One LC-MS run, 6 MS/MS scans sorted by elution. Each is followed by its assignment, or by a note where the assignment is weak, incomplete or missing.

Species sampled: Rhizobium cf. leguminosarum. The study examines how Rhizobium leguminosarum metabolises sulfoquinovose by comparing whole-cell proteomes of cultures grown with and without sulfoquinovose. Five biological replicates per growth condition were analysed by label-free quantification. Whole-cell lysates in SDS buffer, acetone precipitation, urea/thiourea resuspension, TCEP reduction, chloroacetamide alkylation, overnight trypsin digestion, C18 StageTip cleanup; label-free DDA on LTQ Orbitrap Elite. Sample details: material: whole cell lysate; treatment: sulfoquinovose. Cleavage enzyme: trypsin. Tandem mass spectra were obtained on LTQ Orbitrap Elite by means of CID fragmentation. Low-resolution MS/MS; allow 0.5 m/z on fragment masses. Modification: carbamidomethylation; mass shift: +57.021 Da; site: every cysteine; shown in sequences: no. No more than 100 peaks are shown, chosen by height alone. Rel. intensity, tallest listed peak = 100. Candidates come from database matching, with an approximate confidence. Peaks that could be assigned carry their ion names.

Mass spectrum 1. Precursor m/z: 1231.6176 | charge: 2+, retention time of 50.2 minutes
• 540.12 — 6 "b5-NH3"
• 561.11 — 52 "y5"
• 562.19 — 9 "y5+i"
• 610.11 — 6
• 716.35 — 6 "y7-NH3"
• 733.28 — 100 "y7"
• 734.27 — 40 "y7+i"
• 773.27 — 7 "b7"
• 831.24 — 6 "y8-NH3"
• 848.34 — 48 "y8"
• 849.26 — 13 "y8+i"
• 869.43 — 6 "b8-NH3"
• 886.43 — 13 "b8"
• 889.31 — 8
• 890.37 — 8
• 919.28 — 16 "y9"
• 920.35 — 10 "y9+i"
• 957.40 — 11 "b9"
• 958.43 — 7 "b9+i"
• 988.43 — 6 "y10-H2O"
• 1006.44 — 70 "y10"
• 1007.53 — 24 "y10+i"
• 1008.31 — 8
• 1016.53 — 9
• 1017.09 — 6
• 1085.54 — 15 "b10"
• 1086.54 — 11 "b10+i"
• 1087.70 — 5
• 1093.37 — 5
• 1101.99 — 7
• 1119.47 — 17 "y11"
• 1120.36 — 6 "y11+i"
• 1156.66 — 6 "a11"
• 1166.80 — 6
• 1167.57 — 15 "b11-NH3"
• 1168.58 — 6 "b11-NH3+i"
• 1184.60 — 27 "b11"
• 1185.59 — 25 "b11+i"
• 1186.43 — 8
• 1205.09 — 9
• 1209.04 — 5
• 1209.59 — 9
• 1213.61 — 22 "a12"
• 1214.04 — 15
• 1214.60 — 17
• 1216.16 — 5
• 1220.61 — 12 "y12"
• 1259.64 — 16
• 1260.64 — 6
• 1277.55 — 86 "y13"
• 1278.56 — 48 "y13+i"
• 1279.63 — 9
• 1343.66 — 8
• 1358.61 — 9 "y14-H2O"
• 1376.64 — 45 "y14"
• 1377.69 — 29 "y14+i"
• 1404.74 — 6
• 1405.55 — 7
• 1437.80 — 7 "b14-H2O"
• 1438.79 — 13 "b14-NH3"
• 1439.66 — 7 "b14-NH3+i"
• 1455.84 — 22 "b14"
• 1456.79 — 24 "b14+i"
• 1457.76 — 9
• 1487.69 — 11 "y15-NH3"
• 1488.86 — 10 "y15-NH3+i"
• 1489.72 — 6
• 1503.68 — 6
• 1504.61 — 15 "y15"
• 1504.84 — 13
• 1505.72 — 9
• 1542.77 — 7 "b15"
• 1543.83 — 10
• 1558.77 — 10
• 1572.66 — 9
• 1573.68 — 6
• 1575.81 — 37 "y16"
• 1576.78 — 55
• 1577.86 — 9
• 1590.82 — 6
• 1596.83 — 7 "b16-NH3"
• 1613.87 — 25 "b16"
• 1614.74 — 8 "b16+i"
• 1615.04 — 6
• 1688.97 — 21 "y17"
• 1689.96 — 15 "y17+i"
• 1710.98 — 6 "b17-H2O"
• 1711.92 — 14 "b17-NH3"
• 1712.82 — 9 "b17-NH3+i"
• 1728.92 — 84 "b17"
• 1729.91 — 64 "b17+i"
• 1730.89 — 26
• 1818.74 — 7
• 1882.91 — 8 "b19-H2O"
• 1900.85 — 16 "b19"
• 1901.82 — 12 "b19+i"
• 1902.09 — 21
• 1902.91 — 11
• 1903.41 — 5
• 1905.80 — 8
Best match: KISNNSEIAQVGTISAN[+0.9840]GDSEIGR with an M+1 precursor
Reliability: 90%
Explained intensity: 75% | Stretches of unproven order: K1-E7, G18-D19, S20-R24

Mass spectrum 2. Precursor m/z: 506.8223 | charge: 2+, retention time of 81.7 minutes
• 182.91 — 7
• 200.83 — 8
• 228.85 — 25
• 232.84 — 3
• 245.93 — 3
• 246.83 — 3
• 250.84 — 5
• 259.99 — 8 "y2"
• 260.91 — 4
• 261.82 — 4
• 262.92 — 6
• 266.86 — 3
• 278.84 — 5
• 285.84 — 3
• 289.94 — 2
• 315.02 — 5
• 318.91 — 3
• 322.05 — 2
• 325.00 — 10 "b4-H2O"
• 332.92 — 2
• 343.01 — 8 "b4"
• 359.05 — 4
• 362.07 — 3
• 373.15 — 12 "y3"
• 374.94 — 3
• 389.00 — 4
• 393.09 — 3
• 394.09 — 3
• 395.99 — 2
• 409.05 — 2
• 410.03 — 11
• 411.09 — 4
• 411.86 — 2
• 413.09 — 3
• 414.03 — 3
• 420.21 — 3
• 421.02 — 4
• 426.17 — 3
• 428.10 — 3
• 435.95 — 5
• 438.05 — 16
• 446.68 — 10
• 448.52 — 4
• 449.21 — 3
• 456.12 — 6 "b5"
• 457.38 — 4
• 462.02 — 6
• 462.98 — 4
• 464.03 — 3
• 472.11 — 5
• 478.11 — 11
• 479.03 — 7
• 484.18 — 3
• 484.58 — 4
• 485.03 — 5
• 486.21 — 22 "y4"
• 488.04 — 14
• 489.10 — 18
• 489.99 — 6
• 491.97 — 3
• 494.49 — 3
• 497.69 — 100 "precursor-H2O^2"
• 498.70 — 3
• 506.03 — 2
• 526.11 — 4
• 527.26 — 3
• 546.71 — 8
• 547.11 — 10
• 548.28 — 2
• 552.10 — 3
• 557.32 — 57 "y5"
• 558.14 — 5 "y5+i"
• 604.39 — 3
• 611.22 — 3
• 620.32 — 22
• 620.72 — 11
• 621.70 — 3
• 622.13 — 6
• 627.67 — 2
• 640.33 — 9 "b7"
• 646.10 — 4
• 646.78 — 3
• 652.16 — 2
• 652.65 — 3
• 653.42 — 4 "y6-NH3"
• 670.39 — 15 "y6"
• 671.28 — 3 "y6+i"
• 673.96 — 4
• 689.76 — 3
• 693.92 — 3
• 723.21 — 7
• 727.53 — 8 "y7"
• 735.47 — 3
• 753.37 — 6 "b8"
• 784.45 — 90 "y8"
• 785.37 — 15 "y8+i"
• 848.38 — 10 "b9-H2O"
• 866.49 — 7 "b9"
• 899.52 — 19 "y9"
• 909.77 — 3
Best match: LN[+0.9840]GGLAILLK
Reliability: 99%
Explained intensity: 50% | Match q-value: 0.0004 | Stretches of unproven order: none

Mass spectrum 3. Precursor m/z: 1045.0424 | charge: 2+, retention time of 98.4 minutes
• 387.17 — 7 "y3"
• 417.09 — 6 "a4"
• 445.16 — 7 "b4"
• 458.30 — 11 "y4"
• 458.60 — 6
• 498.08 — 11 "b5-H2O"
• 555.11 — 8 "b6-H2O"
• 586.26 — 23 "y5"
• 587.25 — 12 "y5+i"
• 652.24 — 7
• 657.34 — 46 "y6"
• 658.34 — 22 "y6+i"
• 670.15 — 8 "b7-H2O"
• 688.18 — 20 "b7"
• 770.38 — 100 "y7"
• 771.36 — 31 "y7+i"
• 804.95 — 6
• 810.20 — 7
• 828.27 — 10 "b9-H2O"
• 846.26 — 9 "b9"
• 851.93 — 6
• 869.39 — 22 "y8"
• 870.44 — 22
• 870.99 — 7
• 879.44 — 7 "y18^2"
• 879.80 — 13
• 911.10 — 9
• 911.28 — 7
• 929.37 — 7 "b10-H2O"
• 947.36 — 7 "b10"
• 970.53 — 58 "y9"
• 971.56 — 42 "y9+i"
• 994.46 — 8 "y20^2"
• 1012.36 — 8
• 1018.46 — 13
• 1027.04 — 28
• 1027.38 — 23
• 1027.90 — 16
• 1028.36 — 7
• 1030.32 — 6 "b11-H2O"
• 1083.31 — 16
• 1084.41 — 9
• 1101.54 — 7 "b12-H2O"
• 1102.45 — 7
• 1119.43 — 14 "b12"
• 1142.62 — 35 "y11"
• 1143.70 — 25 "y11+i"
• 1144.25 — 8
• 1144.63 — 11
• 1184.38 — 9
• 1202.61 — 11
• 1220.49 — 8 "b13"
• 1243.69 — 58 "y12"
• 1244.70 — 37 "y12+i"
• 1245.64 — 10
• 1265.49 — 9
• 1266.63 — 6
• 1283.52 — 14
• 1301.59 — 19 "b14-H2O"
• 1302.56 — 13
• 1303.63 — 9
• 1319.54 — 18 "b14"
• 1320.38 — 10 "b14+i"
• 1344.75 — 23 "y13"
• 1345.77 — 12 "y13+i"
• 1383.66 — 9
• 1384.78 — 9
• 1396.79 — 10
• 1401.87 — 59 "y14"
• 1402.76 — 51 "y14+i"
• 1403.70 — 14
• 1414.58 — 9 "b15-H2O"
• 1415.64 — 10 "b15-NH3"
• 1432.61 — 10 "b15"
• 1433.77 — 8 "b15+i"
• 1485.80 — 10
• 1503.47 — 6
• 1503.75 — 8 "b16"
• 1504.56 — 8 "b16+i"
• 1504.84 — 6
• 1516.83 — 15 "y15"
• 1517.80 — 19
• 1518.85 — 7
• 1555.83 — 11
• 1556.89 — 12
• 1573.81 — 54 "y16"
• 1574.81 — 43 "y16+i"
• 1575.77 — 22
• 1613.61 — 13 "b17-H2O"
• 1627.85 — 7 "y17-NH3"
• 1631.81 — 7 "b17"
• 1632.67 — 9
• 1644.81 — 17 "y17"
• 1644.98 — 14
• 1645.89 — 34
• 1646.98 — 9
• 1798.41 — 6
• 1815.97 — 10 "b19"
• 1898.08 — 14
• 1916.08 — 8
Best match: TN[+0.9840]DIAGDGTTTATVLAQAIVR
Reliability: 75%
Lower-ranked matches: TN[+0.9840]DLAGDGTTTATVLAQAIVR, 20%

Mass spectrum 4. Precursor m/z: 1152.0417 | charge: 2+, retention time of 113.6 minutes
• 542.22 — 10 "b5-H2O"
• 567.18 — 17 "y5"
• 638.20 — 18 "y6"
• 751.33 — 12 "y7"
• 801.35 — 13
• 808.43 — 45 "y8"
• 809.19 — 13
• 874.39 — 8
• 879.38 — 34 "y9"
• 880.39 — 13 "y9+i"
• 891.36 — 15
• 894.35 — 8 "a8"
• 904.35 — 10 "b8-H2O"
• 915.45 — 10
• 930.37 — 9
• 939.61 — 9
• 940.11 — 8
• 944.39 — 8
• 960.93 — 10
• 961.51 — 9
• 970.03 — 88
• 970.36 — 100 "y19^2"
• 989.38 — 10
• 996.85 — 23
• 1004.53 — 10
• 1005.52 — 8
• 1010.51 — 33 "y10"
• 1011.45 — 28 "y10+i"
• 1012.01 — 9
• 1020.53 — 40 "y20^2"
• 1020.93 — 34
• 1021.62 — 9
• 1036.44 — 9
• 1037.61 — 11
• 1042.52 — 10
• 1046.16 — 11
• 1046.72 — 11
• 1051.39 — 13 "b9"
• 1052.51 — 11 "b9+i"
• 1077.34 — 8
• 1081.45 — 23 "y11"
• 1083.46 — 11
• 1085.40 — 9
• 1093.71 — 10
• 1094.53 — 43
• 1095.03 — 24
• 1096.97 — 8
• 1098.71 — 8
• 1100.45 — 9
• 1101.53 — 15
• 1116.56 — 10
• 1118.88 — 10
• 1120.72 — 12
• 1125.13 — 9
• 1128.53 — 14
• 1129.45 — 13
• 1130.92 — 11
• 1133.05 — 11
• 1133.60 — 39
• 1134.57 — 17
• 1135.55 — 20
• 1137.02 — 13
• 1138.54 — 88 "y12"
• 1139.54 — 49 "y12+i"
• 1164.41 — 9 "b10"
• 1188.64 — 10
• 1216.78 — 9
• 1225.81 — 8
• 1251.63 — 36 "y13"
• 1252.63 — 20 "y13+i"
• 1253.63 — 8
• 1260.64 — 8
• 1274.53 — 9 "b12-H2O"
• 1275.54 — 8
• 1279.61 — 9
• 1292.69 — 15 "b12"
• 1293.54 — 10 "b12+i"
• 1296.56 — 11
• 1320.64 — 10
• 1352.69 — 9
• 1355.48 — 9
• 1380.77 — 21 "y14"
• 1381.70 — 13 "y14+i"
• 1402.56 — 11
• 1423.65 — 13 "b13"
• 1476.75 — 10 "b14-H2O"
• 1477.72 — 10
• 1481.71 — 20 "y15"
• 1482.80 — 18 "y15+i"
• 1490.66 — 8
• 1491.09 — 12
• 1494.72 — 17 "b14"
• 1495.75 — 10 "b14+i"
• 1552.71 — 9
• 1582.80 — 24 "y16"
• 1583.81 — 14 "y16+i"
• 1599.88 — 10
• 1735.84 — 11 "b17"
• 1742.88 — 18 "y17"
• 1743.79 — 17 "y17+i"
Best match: N[+0.9840]FTPVCTTELGAMAGLAGEFSK with an M+1 precursor
Reliability: 90%
Explained intensity: 51% | Stretches of unproven order: N1-F2, P4-V5, G18-K22

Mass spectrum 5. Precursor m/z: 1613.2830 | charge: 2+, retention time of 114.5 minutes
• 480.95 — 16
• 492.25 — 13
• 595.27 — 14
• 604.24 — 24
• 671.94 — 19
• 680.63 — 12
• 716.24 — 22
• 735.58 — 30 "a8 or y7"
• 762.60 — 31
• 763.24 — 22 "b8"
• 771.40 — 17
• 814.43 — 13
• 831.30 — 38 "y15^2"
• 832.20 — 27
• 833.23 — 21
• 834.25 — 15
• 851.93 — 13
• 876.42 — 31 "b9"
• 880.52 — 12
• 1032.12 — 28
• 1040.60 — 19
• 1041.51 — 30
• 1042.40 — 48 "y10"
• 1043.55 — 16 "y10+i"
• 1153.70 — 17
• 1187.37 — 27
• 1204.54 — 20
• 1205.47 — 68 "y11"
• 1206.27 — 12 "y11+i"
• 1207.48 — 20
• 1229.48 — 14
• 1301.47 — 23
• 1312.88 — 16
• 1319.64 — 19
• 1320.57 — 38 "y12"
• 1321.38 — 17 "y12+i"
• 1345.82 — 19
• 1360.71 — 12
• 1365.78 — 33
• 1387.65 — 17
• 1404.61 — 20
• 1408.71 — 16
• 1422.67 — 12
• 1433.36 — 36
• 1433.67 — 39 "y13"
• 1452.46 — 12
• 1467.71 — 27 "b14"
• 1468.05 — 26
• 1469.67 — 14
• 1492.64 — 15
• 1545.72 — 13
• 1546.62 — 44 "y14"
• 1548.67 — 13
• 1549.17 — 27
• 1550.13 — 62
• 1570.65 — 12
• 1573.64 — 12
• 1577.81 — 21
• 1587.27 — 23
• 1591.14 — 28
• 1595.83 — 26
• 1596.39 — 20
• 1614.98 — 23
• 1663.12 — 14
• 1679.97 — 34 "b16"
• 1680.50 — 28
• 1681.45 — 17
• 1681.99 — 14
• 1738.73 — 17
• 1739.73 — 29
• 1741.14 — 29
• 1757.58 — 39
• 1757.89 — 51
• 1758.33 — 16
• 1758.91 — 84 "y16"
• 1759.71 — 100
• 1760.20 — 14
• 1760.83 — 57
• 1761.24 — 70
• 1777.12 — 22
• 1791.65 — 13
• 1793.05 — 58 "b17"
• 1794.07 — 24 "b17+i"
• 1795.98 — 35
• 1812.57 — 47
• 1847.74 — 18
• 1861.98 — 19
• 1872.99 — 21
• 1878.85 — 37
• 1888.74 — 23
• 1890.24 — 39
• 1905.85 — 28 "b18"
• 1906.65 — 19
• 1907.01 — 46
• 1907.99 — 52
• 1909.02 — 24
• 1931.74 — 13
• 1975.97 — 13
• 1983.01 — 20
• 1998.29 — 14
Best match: LGIPVVAIIDSNCDPDLIDYPIPGN[+0.9840]DDASR
Reliability: 55%

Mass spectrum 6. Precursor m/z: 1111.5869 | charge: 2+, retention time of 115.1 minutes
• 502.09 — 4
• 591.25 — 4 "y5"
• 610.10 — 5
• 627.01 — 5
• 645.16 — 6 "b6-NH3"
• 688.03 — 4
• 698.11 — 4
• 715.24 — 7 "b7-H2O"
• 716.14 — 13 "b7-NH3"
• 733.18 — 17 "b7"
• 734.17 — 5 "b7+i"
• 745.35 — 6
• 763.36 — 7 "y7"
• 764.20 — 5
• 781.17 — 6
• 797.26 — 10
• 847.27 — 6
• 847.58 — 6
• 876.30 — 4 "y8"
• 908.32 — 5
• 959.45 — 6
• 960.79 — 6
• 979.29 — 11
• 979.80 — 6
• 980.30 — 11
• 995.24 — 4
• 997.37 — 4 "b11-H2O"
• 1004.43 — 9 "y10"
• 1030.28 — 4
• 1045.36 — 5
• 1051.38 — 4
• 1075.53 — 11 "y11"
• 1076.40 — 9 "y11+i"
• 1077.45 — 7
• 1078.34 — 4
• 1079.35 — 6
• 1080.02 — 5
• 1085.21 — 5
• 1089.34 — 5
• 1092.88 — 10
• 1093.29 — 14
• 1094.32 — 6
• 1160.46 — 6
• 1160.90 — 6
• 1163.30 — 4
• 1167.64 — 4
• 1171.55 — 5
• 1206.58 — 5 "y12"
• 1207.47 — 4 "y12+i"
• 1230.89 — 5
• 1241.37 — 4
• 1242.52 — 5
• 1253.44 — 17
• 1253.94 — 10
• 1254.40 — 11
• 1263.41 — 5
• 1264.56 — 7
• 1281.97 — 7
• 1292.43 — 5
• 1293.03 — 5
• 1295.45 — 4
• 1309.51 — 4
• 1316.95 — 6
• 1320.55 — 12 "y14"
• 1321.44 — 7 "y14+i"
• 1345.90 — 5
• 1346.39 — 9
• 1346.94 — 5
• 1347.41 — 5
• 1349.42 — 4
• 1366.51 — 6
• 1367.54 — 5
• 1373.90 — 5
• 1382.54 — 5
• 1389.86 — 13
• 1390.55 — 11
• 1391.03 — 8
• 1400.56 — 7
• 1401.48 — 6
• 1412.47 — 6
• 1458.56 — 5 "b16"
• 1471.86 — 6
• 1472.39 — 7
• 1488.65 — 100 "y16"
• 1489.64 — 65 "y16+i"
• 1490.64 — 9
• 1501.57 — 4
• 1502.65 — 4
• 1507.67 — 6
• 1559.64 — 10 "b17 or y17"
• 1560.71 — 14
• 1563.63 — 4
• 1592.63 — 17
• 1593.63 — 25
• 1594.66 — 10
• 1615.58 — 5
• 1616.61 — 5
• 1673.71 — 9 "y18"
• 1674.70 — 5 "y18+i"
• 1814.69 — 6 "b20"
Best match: FADLTNAPAGGMAGAITAALFLK with an M+1 precursor
Reliability: 98%
Explained intensity: 38% | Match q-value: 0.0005 | Stretches of unproven order: F1-T5, N6-A7, P8-A9, G14-A15, T17-A18, A19-L20, F21-K23